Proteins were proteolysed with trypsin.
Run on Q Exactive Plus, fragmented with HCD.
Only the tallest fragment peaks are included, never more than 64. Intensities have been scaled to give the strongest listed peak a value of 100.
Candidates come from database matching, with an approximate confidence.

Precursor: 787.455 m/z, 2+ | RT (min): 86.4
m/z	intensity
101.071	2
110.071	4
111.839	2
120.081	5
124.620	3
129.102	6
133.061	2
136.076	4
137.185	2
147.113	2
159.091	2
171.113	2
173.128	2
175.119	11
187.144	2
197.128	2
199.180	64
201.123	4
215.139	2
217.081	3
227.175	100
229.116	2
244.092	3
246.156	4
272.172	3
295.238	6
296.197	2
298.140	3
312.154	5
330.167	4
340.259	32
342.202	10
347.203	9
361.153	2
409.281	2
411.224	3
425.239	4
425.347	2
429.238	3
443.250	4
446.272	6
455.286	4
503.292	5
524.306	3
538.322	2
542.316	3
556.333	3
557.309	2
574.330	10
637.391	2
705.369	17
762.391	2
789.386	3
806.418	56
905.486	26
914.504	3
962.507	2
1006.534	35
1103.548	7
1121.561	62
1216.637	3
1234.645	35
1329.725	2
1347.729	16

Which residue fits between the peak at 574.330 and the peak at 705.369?
The residue matching the gap of 131.039 is methionine (M), residue mass 131.040.

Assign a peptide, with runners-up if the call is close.
LLLLDTVTMQVTAR - 0.99

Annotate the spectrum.
imm(Q) 101.071, int(TV-CO) 173.128, y1 175.119, a2 199.180, int(TV) 201.123, int(DT) 217.081, b2 227.175, int(LD) 229.116, y2 246.156, int(LDT-H2O) 312.154, int(LDT) 330.167, b3 340.259, int(LLD) 342.202, y3 347.203, int(TMQ) 361.153, int(LLDT) 443.250, y4 446.272, int(LLLD) 455.286, y5-NH3 557.309, y5 574.330, y6 705.369, y7-NH3 789.386, y7 806.418, y8 905.486, y9 1006.534, y10-H2O 1103.548, y10 1121.561, y11-H2O 1216.637, y11 1234.645, y12-H2O 1329.725, y12 1347.729

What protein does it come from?
Coatomer subunit gamma-1 (COPG1, Q9Y678), residues 846 to 859.

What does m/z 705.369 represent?
m/z 705.369 represents y6, namely the last 6 residues (MQVTAR), charge 1+.